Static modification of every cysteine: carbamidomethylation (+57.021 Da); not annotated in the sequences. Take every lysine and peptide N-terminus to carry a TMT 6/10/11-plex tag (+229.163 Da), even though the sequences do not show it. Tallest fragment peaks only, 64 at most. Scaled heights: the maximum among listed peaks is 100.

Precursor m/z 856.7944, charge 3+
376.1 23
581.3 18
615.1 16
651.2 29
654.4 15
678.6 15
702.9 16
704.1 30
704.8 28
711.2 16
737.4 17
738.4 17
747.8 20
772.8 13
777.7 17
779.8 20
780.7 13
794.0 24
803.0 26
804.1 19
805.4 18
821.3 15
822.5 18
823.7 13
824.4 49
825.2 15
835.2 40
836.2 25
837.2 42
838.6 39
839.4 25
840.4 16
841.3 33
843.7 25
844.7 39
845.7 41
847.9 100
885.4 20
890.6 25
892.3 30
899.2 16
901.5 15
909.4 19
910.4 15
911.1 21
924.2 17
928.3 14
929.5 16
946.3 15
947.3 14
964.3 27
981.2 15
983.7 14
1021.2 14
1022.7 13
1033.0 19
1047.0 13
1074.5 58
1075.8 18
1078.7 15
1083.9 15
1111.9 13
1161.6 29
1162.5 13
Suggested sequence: LPTAVSLYSPTDEQSVM(+15.99)QK
Conf.: 0.90
Alternatives: none
Mods: oxidation on M17
Mass error: +2.1 ppm
Explained intensity: 20%
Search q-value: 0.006
Protein: Protein piccolo (Pclo, Q9QYX7)
Organism: Mus musculus
Observed mass: 2567.361 Da
Residues whose order the peaks leave open: L1-V5, S6-Y8, P10-Q14, S15-V16
Annotated peaks: y1 376.1, y3 651.2, y5 837.2, y10^2+ 704.1, y11^2+ 747.8, y14^2+ 929.5, b8 1074.5, b9 1161.6, b9^2+ 581.3, b17^2+ 1033.0, b9 M+1 1162.5

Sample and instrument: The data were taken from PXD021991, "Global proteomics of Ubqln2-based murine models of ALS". The study covers Homo sapiens and Mus musculus. Digestion protease: trypsin. Frag. method: CID. Low-resolution MS/MS; allow 0.5 m/z on fragment masses.